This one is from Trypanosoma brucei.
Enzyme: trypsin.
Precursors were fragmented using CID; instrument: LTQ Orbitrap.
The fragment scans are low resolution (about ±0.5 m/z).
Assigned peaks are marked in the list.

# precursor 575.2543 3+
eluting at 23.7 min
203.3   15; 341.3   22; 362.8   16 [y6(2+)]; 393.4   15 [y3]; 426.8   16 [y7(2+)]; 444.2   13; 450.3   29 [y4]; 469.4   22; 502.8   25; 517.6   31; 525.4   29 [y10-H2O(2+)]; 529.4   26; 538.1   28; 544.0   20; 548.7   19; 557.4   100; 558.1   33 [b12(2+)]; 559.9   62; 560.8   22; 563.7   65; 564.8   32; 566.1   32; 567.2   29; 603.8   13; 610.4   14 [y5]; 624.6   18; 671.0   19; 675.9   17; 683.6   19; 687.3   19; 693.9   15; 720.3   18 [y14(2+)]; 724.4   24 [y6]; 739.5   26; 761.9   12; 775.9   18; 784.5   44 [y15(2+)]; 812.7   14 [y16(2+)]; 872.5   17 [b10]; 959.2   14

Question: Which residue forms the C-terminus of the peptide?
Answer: Arginine [R].

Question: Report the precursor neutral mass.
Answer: M = (m/z − 1.00728) × 3 = 1722.741 Da.

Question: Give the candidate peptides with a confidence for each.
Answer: VGEGDKASGAQNC[+57.0215]GMSR - 0.99

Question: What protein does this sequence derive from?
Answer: Glycosylphosphatidylinositol (GPI) anchor, putative (Tb04.29M18.520, Q583K1), residues 552 to 568.

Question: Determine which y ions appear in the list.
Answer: y3, y4, y5, y6, y7, y14, y15 and y16.